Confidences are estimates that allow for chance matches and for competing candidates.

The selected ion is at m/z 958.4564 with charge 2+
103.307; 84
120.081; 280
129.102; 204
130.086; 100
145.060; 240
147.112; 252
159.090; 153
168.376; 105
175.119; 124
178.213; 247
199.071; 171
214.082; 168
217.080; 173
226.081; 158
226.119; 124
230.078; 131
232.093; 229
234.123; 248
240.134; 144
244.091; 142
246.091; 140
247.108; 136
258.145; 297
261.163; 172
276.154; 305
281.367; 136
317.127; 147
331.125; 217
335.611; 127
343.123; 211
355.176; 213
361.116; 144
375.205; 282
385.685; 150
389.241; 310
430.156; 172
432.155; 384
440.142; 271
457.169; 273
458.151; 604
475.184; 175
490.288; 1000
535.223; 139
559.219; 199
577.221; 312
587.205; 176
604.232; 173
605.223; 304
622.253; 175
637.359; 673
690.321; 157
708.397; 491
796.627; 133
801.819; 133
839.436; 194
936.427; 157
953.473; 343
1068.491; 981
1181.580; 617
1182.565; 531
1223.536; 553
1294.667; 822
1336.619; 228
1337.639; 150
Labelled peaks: 147.112 -> y1 +K, 276.154 -> y2 +E, 389.241 -> y3 +L, 490.288 -> y4 +T, 637.359 -> y5 +F, 708.397 -> y6 +A, 839.436 -> y7 +M, 953.473 -> y8 +N, 1068.491 -> y9 +D, 1181.580 -> y10 +I, 1294.667 -> y11 +L, 145.060 -> b2 +SG, 232.093 -> b3 +S, 475.184 -> b5 +EN, 622.253 -> b6 +F, 129.102 -> y1-H2O, 130.086 -> y1-NH3, 258.145 -> y2-H2O, 214.082 -> b3-H2O, 343.123 -> b4-H2O, 457.169 -> b5-H2O, 458.151 -> b5-NH3, 604.232 -> b6-H2O, 605.223 -> b6-NH3, 199.071 -> int. SE-H2O, 217.080 -> int. SE, 226.081 -> int. EN-H2O, 230.078 -> int. DN, 244.091 -> int. EN, 246.091 -> int. NM, 317.127 -> int. NMA, 331.125 -> int. SEN, 361.116 -> int. DNM, 375.205 -> int. NFL, 432.155 -> int. DNMA, 120.081 -> immonium F
Suggested sequence: SGSENFLIDNMAFTLEK
Match probability: 99%
Modifications: none
Chemical formula: C84H130N20O29S
Error: -2.7 ppm
Bond coverage: 14 of 16
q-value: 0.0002
Measured neutral mass: 1914.898 Da
Order taken from the database: S1-G2, E4-N5

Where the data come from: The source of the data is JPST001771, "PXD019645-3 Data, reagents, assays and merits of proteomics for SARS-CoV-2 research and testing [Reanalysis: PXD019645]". Experimental condition: material: cells. The proteins were cleaved with trypsin. Recorded on Orbitrap Fusion Lumos.